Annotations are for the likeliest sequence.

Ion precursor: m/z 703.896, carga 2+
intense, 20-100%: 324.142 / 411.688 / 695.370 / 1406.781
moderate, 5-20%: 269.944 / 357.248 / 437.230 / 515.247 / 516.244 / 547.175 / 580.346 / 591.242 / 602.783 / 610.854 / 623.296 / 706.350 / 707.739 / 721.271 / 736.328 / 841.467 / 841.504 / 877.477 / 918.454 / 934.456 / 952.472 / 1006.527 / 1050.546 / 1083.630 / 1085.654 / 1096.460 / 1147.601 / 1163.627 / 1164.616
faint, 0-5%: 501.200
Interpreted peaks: 324.142 [b2+], 357.248 [y3+], 437.230 [b3+], 610.854 [y11++], 695.370 [parent-NH3++], 841.504 [y8+], 934.456 [b8-NH3+], 1050.546 [b9+], 1083.630 [y10+], 1163.627 [b10+], 1406.781 [parent+]
Best match: WHIETGNIVIPK
Posterior probability: 0.99
PTMs: none | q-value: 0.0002 | Source protein: Oxidoreductase, aldo/keto reductase family (BruAb2_0178, Q579R2) | Position in protein: 219-230 | Protein's organism: Brucella abortus | Residues the ladder does not order: T5-V9, P11-K12

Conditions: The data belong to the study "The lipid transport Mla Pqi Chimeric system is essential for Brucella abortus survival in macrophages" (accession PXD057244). The biological material was derived from Brucella abortus. Sample conditions: material: cell lysate; extract: Strep-tag affinity pull-down of MpcA (MagStrep XT beads). The peptides come from proteins digested with trypsin. The experiment used timsTOF Pro as its mass spectrometer.